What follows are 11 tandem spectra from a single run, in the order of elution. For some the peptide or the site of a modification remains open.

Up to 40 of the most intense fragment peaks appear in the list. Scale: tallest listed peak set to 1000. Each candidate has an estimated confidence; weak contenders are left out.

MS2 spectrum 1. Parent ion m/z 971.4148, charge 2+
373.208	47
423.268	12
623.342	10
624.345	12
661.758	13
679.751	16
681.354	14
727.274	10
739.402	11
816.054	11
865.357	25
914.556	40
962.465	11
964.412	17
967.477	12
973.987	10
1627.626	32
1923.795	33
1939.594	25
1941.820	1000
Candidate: LTVHTEC[Carbamidomethyl]HC[Carbamidomethyl]DC[Carbamidomethyl]GVPEK
Confidence: weak, 60%
Matched peaks:
| m/z | ion |
|---|---|
| 373.21 | y3 |
| 681.35 | b6 |
| 1941.82 | prec |

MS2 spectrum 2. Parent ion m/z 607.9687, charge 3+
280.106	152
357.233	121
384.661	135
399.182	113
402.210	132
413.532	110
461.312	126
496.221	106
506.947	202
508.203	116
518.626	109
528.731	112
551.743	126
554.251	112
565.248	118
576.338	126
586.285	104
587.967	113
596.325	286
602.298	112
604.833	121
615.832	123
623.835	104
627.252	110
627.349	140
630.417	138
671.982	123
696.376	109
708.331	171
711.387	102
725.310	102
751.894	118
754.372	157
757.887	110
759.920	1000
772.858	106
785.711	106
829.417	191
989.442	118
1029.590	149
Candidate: FYGHSHGGTTM[Oxidation]AVSLLK
Confidence: weak, 60%
Matched peaks:
| m/z | ion |
|---|---|
| 384.66 | b7-H2O++ |
| 602.30 | prec-NH3+++ |
| 615.83 | y12++ |
| 630.42 | y6 |
| 725.31 | b14++ |
| 772.86 | b15-H2O++ |
| 829.42 | y16-NH3++ |
| 1029.59 | y11-CH4SO |

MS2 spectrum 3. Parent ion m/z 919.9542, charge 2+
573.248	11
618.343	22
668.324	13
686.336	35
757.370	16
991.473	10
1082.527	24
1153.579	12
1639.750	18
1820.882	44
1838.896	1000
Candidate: AKEEDLASFTEEDVKK
Confidence: strong, 90%
Formula: C79H127N19O31 | Residues whose order the peaks leave open: A1-K2, E3-D5, S8-F9, T10-E11, E12-K16
Matched peaks:
| m/z | ion |
|---|---|
| 573.25 | b5 |
| 618.34 | y5 |
| 668.32 | b6-H2O |
| 686.34 | b6 |
| 757.37 | b7 |
| 991.47 | b9 |
| 1082.53 | y9 |
| 1153.58 | y10 |
| 1639.75 | y14 |
| 1838.90 | prec |

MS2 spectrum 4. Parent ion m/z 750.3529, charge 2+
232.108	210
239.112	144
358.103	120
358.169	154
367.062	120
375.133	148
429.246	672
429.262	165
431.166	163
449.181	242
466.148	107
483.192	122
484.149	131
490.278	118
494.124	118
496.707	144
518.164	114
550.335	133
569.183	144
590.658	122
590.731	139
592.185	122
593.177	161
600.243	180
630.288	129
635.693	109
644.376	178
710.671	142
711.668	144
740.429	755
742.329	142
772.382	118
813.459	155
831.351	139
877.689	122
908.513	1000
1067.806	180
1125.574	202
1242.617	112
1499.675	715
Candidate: C[Carbamidomethyl]VDGC[Carbamidomethyl]PAPTIPNAK
Confidence: strong, 90%
Formula: C62H102N18O21S2 | Protein match: Membrane cofactor protein-like isoform X9 (LOC109053991, A0A9Q9XSV9) | Residues whose order the peaks leave open: C1-D3, G4-C5, P6-A7, P8-I10, P11-K14
Matched peaks:
| m/z | ion |
|---|---|
| 375.13 | b3 |
| 429.25 | y4 |
| 592.19 | b5 |
| 740.43 | y7 |
| 908.51 | y9 |
| 1125.57 | y11 |

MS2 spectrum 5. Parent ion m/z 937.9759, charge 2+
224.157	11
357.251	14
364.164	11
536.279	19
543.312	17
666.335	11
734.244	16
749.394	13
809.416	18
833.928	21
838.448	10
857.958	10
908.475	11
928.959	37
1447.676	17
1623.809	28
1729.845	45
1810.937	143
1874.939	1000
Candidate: HLVANNVAM[Oxidation]VHEDAPLK isolated at M+1
Confidence: moderate, 80%
Matched peaks:
| m/z | ion |
|---|---|
| 357.25 | y3 |
| 543.31 | y5 |
| 666.34 | b12++ |
| 809.42 | y7 |
| 908.48 | y8 |
| 928.96 | prec-NH3++ |
| 1623.81 | y15 |

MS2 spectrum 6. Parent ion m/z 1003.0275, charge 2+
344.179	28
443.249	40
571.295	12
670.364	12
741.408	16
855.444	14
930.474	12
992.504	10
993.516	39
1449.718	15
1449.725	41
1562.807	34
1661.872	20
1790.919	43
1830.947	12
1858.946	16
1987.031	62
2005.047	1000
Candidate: TIEVIGGTELHNAVMHGVK
Confidence: very strong, 99%
Formula: C87H145N25O27S | Protein match: Inter-alpha-trypsin inhibitor heavy chain H3 (A0A8C1Z0Q6) | Residues whose order the peaks leave open: T1-I2, T8-L10, A13-V14, M15-V18
Matched peaks:
| m/z | ion |
|---|---|
| 344.18 | b3 |
| 443.25 | b4 |
| 571.30 | y5 |
| 670.36 | b7 |
| 741.41 | y7 |
| 855.44 | y8 |
| 992.50 | y9 |
| 1449.73 | y14 |
| 1562.81 | y15 |
| 1661.87 | y16 |
| 1790.92 | y17 |
| 1830.95 | a18 |
| 1858.95 | b18 |
| 2005.05 | prec |

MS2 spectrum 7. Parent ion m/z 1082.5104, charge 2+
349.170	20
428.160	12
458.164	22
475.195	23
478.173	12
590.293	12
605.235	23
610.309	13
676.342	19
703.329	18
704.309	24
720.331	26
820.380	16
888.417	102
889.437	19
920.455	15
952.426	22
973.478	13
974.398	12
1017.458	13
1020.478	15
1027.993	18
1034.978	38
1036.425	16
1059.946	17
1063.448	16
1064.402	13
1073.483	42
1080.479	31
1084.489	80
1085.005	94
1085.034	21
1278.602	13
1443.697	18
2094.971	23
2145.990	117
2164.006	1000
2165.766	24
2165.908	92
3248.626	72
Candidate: QTMNFVGSSGAPVPDSLDWR
Confidence: strong, 90%
Formula: C94H142N26O31S | Residues whose order the peaks leave open: Q1-N4, F5-V6, G7-S9, G10-A11, P12-V13, P14-D15, S16-R20
Matched peaks:
| m/z | ion |
|---|---|
| 458.16 | b4-NH3 |
| 475.20 | b4 |
| 605.24 | b5-NH3 |
| 676.34 | y5 |
| 703.33 | b6-H2O |
| 704.31 | b6-NH3 |
| 888.42 | y7 |
| 952.43 | b9 |
| 1063.45 | b11-NH3 |
| 1073.48 | prec-H2O++ |
| 1080.48 | b11 |
| 1443.70 | y14 |
| 2164.01 | prec |

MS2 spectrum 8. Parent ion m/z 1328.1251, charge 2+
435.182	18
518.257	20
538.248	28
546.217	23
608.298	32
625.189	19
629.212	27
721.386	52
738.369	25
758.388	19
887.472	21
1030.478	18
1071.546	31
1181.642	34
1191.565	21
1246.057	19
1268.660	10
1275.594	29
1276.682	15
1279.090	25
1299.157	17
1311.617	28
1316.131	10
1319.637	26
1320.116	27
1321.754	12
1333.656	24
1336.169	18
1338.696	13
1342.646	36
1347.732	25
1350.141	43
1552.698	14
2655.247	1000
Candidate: FQLEAFM[Oxidation]FQGGDSPSIYITC[Carbamidomethyl]TVK
Confidence: strong, 90%
Formula: C120H179N27O37S2 | Residues whose order the peaks leave open: F1-E4, A5-F8, Q9-D12, P14-Y17, T19-K23
Matched peaks:
| m/z | ion |
|---|---|
| 518.26 | b4 |
| 608.30 | y5 |
| 721.39 | y6 |
| 1030.48 | b8 |
| 1181.64 | y10 |
| 1246.06 | y22-NH3++ |
| 1268.66 | y11 |
| 1319.64 | prec-NH3++ |
| 2655.25 | prec |

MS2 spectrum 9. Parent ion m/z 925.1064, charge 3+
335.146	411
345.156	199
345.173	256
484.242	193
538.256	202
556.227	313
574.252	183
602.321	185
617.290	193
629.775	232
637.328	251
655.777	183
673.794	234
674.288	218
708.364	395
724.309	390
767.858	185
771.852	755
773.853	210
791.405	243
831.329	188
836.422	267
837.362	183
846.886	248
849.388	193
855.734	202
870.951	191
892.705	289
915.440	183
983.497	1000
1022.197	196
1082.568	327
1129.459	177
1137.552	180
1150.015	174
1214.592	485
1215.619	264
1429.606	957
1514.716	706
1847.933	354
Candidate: [Gln->pyro-Glu]-QQAHYGGYGTTQATIMVFQAVAEYR
Confidence: strong, 90%
Formula: C124H181N33O38S | Residues whose order the peaks leave open: Q1-T11, Q12-A13, I15-M16, A22-R25
Matched peaks:
| m/z | ion |
|---|---|
| 538.26 | y4 |
| 574.25 | b11++ |
| 637.33 | y5 |
| 673.79 | b13++ |
| 708.36 | y6 |
| 724.31 | b14++ |
| 771.85 | b15-H2O++ |
| 836.42 | y7 |
| 837.36 | b16-H2O++ |
| 983.50 | y8 |
| 1082.57 | y9 |
| 1129.46 | b11-H2O |
| 1429.61 | b14-H2O |

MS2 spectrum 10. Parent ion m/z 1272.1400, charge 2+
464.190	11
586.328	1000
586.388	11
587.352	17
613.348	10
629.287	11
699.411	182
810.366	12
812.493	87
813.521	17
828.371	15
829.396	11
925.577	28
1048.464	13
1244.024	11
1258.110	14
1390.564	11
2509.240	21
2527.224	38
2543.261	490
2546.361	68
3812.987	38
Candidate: TEFLSSYMSNTEDIILIPGSLGR
Confidence: strong, 90%
Formula: C112H179N27O38S | Residues whose order the peaks leave open: T1-Y7, M8-E12, D13-I14, P18-R23
Matched peaks:
| m/z | ion |
|---|---|
| 586.33 | y6 |
| 699.41 | y7 |
| 810.37 | b7-H2O |
| 812.49 | y8 |
| 828.37 | b7 |
| 925.58 | y9 |
| 1390.56 | b12 |
| 2543.26 | prec |

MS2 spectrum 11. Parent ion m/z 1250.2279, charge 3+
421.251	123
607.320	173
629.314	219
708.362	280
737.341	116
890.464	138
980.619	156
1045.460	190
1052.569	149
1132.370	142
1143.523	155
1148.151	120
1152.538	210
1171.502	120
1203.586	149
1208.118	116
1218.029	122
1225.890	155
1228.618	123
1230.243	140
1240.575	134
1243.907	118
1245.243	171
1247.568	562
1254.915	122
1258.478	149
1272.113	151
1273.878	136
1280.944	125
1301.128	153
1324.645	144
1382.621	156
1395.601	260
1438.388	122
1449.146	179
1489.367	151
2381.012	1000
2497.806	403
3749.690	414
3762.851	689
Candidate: LPC[Carbamidomethyl]GEGNAMLVLLPDEDVDYTYIDESMTGEVFR
Confidence: weak, 60%
Matched peaks:
| m/z | ion |
|---|---|
| 421.25 | y3 |
| 607.32 | y5 |
| 708.36 | y6 |
| 1247.57 | y21++ |
| 2381.01 | y20 |

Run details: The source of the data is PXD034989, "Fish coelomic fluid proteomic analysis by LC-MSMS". Proteolysis: trypsin. The instrument used was timsTOF Pro.